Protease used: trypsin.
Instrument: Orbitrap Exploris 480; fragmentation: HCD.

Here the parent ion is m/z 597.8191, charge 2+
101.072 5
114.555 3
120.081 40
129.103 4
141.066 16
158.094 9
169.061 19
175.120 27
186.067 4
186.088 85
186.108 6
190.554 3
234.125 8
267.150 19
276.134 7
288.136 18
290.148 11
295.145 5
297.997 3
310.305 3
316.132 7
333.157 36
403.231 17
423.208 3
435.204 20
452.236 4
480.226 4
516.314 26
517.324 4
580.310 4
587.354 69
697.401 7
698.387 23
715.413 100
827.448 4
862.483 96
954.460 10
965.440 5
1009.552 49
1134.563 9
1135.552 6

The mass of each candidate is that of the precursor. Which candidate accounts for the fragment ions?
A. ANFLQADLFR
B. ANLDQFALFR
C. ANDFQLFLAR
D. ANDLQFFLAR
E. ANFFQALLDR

Option E. Totals of matched b and y ions: 5 for A, 3 for B, 3 for C, 3 for D and 11 for E.

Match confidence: 99%
Ions assigned: 175.120 (y1); 290.148 (y2); 403.231 (y3); 516.314 (y4); 587.354 (y5); 715.413 (y6); 862.483 (y7); 1009.552 (y8); 186.088 (b2); 333.157 (b3); 480.226 (b4); 697.401 (y6-H2O); 698.387 (y6-NH3); 169.061 (b2-NH3); 316.132 (b3-NH3); 158.094 (a2); 267.150 (internal FF-CO); 276.134 (internal FQ); 295.145 (internal FF); 423.208 (internal FFQ); 101.072 (imm. Q); 120.081 (imm. F)